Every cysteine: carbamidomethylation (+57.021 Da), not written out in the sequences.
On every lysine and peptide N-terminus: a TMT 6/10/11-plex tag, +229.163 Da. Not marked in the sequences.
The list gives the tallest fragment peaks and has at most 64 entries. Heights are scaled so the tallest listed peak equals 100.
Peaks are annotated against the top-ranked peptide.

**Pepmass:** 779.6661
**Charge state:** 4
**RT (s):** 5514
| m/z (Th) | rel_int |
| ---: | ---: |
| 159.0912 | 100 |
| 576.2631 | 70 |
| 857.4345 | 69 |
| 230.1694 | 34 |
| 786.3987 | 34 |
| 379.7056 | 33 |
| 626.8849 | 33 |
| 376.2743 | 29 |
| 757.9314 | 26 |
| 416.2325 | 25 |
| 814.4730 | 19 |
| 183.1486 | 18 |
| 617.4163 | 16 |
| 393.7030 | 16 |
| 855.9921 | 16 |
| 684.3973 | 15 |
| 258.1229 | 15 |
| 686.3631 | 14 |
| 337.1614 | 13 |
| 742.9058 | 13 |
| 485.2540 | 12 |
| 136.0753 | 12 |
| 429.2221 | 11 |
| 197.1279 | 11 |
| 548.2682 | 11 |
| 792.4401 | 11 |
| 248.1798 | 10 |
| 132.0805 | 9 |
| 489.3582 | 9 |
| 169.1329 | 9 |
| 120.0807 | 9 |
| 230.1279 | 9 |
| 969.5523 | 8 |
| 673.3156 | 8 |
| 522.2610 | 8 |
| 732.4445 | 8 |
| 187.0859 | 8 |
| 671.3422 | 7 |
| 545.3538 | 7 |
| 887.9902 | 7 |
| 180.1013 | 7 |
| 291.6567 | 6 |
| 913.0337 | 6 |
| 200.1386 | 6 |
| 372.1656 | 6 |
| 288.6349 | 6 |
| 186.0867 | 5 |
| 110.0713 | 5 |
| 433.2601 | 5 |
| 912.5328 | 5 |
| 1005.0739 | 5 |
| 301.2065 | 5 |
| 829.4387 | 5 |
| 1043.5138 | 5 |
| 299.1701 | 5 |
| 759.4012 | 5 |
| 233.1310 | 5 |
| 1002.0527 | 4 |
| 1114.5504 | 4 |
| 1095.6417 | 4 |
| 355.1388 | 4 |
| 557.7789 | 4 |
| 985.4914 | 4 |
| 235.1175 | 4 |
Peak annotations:
y1+ +K: 376.2743
y2+ +L: 489.3582
y3+ +Q: 617.4163
y4+ +D: 732.4445
y5++ +K: 545.3538
y6++ +Y: 626.8849
y7++ +D: 684.3973
y8++ +F: 757.9314
y9++ +L: 814.4730
y10++ +M[Oxidation]: 887.9902
b1+ +A: 301.2065
b2+ +D: 416.2325
b3+ +C: 576.2631
b4+ +P: 673.3156
b5+ +I: 786.3987
b6+ +A: 857.4345
b7+ +W: 1043.5138
b8+ +A: 1114.5504
y10-CH4SO++: 855.9921
a3+: 548.2682
a6+: 829.4387
int AN: 186.0867
int AW-CO: 230.1279
int AW: 258.1229
int ANL: 299.1701
int WAN: 372.1656
imm F: 120.0807
imm Y: 136.0753
imm W: 159.0912
intact tag: 230.1694
Proposed sequence: ADCPIAWANLM[Oxidation]LFDYKDQLK 0.99
Modifications: oxidation on M11
Elemental formula: C134[13C]12H226N29[15N]3O38S2
Error: -4.4 ppm
Intensity explained: 67%

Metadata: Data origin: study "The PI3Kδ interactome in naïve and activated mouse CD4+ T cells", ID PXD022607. In terms of species, the sample is from Mus musculus. Sample conditions: material: CD4+ T cell blasts; extract: streptavidin affinity purification; mixed: p110δ-AviTag vs control pull-down, unstimulated vs TCR-stimulated. Protein digestion was performed with trypsin. Fragmentation by HCD; spectra measured on Q Exactive Plus.